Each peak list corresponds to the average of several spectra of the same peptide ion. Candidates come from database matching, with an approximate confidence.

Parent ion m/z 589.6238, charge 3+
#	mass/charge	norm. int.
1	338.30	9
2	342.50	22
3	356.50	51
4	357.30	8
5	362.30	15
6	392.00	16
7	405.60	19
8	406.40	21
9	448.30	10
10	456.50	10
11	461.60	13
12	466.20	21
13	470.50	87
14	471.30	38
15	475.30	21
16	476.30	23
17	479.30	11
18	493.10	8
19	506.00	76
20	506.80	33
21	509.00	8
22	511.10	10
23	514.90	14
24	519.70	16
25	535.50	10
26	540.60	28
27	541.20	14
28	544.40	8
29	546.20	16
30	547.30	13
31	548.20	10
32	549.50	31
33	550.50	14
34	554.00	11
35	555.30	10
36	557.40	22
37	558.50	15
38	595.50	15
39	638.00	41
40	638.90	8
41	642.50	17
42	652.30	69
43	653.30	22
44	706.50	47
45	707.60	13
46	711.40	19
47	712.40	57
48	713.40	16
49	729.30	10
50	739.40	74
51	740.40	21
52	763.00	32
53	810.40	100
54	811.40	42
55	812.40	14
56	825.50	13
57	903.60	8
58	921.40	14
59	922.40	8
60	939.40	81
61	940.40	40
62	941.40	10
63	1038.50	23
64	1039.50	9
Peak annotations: y3 (466.20) | y8 2+ (470.50) | b4-H2O (475.30) | b8 2+ (479.30) | b9 2+ (514.90) | y9 2+ (519.70) | y11 2+ (638.00) | b12-H2O 2+ (642.50) | y5 (652.30) | y5 13C (653.30) | y12 2+ (706.50) | b6-H2O (711.40) | b6-NH3 (712.40) | b6-NH3 13C (713.40) | b6 (729.30) | y6 (739.40) | y6 13C (740.40) | y13 2+ (763.00) | y7 (810.40) | y7 13C (811.40) | y8 (939.40) | y8 13C (940.40) | y9 (1038.50) | y9 13C (1039.50)
Best hit: QNLHVHVEASGEQYR
Certainty: 99%
Matched intensity: 56%; Backbone bonds with an ion: 9 of 14; Source protein: ATP-dependent 6-phosphofructokinase isozyme 2 (pfkB, P06999); Species: Escherichia coli; Residues the ladder does not order: Q1-N2, V5-H6, G11-E12, Q13-R15

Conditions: Sample: Escherichia coli. The method of fragmentation was CID. Fragments were measured at unit resolution, so match them within 0.5 m/z.